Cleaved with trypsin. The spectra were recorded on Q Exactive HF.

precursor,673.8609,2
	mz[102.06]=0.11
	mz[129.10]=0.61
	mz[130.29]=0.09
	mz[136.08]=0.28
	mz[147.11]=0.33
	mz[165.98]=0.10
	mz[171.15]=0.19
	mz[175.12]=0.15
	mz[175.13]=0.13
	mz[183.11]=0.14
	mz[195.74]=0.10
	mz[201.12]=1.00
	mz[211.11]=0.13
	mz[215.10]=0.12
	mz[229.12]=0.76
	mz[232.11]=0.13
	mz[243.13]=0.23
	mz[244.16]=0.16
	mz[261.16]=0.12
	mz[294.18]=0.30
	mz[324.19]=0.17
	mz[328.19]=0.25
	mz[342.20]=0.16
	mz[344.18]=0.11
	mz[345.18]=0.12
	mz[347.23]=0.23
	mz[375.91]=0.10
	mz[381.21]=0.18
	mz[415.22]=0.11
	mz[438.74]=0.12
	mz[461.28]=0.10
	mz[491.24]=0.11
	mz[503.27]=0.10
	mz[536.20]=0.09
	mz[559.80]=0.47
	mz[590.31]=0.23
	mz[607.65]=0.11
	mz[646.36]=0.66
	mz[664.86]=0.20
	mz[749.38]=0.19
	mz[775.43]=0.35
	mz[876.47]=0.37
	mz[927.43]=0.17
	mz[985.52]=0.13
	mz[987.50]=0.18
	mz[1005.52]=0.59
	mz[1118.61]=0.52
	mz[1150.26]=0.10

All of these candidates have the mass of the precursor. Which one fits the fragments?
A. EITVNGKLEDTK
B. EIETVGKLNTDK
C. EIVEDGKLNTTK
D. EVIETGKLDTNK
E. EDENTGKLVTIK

D fits best.

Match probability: 99%
Matched peaks:
102.06 a1
129.10 y1-H2O
147.11 y1
201.12 a2
211.11 b2-H2O
229.12 b2
243.13 IE internal
261.16 y2
324.19 b3-H2O
342.20 b3
344.18 IET internal
345.18 y3-NH3
438.74 y8++
503.27 y9++
559.80 y10++
590.31 y5
664.86 precursor-H2O++
775.43 y7
876.47 y8
985.52 b9
987.50 y9-H2O
1005.52 y9
1118.61 y10